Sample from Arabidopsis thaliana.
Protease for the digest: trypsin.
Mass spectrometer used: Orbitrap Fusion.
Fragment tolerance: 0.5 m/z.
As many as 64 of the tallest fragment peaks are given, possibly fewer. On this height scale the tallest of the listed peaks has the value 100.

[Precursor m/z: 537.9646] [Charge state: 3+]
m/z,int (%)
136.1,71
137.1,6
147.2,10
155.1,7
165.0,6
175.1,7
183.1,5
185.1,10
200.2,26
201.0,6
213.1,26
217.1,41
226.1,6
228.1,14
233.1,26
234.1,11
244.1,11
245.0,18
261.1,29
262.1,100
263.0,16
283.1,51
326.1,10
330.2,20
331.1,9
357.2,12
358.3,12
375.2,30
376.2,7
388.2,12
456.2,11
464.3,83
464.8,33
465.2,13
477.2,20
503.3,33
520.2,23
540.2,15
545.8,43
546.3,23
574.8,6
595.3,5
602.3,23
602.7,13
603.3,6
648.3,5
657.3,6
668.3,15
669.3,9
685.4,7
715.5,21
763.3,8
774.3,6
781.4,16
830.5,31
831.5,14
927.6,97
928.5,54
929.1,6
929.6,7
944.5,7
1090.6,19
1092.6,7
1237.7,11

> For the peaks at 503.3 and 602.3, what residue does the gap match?
They sit 99.0 apart, and that matches valine (V) (residue mass 99.1).

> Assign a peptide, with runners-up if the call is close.
FNIFYPDLVDKIK
Assignment confidence: secure, 99%
Runners-up: none

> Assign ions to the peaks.
imm Y at 136.1, y1 at 147.2, b2-H2O at 244.1, b2 at 262.1, b3-H2O at 357.2, y6^2+ or b3-NH3 at 358.3, b3 at 375.2, b3 M+1 at 376.2, y3 at 388.2, y8^2+ at 464.3, y4 at 503.3, y9^2+ at 545.8, y5 at 602.3, a5 at 657.3, b5 at 685.4, y6 at 715.5, y7 at 830.5, y7 M+1 at 831.5, y8 at 927.6, y8 M+1 at 928.5, y9 at 1090.6, b9-NH3 at 1092.6, y10 at 1237.7

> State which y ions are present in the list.
y1, y3, y4, y5, y6, y7, y8, y9 and y10.

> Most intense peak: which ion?
You are looking at b2 at m/z 262.1, which corresponds to the first 2 residues (FN), charge 1+.

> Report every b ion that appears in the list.
b2, b3 and b5.